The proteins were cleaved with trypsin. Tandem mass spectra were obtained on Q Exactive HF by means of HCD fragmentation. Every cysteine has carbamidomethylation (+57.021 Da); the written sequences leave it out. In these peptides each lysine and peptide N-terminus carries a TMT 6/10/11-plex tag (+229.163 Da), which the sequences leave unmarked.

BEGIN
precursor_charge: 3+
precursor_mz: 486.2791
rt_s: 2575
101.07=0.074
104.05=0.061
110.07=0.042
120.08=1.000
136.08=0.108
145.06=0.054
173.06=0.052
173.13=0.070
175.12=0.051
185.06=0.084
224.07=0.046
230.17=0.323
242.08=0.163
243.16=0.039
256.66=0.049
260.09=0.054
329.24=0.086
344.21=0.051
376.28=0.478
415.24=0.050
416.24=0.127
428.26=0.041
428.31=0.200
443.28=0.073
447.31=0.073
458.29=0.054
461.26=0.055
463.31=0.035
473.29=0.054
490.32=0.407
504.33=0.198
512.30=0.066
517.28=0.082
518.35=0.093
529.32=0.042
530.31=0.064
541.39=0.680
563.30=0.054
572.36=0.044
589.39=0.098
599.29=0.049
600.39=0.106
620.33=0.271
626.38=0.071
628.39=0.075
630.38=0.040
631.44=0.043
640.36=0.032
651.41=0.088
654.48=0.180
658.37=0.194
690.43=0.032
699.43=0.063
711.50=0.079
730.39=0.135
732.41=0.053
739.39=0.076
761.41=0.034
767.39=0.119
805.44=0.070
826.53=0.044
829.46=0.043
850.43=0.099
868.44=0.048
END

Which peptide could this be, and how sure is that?
ADFGFTVNK (prob. 0.99)

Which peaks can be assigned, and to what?
| m/z | ion |
|---|---|
| 376.28 | y1 |
| 490.32 | y2 |
| 589.39 | y3 |
| 690.43 | y4 |
| 416.24 | b2 |
| 563.30 | b3 |
| 620.33 | b4 |
| 767.39 | b5 |
| 868.44 | b6 |
| 473.29 | y2-NH3 |
| 572.36 | y3-NH3 |
| 850.43 | b6-H2O |
| 739.39 | a5 |
| 120.08 | F immonium |
| 230.17 | cleaved tag |

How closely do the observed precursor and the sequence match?
The error is +1.9 ppm, given a calculated m/z of 486.2782.

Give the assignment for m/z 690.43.
The annotation at m/z 690.43 is y4, which stands for the last 4 residues (TVNK), charge 1+.

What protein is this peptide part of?
Sarcosine dehydrogenase, mitochondrial (Sardh, Q64380), residues 856 to 864.

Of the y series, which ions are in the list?
y1, y2, y3 and y4.